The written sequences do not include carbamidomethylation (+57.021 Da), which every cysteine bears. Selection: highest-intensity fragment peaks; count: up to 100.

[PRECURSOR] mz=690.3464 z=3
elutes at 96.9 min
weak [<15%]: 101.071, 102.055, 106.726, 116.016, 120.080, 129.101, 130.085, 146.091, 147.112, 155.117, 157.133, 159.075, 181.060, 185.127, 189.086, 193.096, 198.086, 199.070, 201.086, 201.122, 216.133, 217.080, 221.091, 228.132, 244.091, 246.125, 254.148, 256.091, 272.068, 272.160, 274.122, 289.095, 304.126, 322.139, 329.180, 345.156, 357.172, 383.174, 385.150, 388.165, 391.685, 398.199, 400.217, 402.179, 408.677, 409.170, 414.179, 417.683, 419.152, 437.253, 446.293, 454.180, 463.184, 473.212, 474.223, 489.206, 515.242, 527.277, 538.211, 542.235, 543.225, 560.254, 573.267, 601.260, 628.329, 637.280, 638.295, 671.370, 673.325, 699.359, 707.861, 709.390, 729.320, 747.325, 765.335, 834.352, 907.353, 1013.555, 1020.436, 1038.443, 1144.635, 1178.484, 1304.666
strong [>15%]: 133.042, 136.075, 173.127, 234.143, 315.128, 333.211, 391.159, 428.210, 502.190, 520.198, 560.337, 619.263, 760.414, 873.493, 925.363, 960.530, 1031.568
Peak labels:
ion	m/z
y1	147.112
y2	234.143
y3	333.211
y4	446.293
y5	560.337
y7	760.414
y8	873.493
y8++	437.253
y9	960.530
y10	1031.568
y11	1144.635
y12	1304.666
b2	217.080
b5	538.211
b6	637.280
b7	765.335
b8	925.363
b9	1038.443
y1-H2O	129.101
y1-NH3	130.085
y2-H2O	216.133
y5-NH3++	272.160
y6-H2O	671.370
y10-H2O	1013.555
y13-H2O++	707.861
b2-H2O	199.070
b3-H2O	256.091
b4-H2O	419.152
b5-H2O	520.198
b6-H2O	619.263
b7-H2O	747.325
b8-H2O	907.353
b9-H2O	1020.436
a1	102.055
a2	189.086
int. LA-CO	157.133
int. AS	159.075
int. TV-CO	173.127
int. LA	185.127
int. GY-CO	193.096
int. AE	201.086
int. TV	201.122
int. GY	221.091
int. VQ	228.132
int. EN	244.091
int. CL-CO	246.125
int. CL	274.122
int. QC	289.095
int. GYT-H2O	304.126
int. AEN	315.128
int. GYT	322.139
int. TVQ	329.180
int. CLA	345.156
int. ENI	357.172
int. QCL	402.179
int. SGYT	409.170
int. IAEN	428.210
int. QCLA	473.212
int. TVQC	489.206
immonium Q	101.071
immonium C(cam)	133.042
immonium Y	136.075
Assignment: ESGYTVQCLASIAENIVSK, very high, 99%
Mods: only the fixed ones; Elemental formula: C88H145N23O32S; Precursor mass error: +1.3 ppm; Intensity explained: 75%; Bond coverage: 14 of 18; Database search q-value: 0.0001; Measured neutral mass: 2068.017 Da; Order not shown by the fragments: E1-S2, G3-T5, A13-E14

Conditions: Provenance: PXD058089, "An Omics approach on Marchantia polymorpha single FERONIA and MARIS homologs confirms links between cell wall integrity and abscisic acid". The analysed material came from Marchantia polymorpha. Conditions of this sample: run type: fraction series; material: thallus with rhizoids; pooled conditions: Tak-1, Tak-2, Mpfer-1, Mpmri-1; extract: strong cation exchange fractionation; fraction: SCX fraction 5. The sample was digested using trypsin. Run on Q Exactive Plus, fragmented with HCD.